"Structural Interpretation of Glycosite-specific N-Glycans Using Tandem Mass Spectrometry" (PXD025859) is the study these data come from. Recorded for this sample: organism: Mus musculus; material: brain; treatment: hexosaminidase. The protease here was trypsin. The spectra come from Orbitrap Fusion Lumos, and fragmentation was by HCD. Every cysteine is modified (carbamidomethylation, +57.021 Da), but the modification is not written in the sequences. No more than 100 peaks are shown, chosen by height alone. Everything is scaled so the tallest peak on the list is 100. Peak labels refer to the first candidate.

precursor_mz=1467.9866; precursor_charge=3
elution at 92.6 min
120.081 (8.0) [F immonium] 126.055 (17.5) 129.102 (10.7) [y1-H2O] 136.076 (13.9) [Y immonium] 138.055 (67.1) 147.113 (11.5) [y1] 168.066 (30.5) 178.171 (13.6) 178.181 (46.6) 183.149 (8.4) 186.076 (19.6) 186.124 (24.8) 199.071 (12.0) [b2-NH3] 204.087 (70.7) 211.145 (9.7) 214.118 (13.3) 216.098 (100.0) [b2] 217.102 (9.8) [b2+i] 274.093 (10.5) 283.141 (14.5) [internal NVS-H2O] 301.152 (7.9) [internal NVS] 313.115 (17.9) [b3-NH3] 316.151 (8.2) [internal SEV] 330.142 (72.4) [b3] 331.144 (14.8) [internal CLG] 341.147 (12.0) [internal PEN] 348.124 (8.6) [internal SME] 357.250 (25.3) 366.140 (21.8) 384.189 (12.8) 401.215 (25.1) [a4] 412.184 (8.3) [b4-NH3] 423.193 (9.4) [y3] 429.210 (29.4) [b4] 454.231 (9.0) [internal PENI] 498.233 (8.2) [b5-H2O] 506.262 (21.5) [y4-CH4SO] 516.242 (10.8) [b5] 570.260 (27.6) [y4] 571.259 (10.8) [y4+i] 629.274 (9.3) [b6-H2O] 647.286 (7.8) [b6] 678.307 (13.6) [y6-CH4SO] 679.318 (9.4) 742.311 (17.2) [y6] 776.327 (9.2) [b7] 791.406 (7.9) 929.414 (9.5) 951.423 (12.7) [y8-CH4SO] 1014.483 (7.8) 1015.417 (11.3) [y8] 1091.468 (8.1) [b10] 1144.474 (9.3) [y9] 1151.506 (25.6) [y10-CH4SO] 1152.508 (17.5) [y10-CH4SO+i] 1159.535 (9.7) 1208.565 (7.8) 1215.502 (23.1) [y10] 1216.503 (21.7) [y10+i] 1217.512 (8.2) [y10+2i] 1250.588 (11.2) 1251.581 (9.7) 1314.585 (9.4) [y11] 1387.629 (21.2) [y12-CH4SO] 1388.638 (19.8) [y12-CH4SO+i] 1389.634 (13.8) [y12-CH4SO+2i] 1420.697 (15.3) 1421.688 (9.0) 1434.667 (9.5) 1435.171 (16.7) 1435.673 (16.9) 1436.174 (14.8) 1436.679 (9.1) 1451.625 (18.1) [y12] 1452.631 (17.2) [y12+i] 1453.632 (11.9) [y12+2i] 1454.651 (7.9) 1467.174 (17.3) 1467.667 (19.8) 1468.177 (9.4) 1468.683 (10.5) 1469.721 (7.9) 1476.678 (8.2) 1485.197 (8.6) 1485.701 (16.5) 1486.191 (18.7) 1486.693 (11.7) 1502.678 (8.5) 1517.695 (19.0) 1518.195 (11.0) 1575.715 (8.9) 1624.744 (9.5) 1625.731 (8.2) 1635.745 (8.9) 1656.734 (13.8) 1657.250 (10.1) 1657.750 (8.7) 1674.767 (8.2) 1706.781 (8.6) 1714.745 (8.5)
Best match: SQNVSMESEVYDTPENIVHGSGSQLFDHVAECLGDFM[Oxidation]EK
Confidence: 90%
Monoisotopic mass: 4400.9148 Da; Intensity explained: 49%; Bond coverage: 16 of 38; Species: Mus musculus; Order taken from the database: S1-Q2, S8-V10, Y11-D27, C32-L33, G34-D35, M37-E38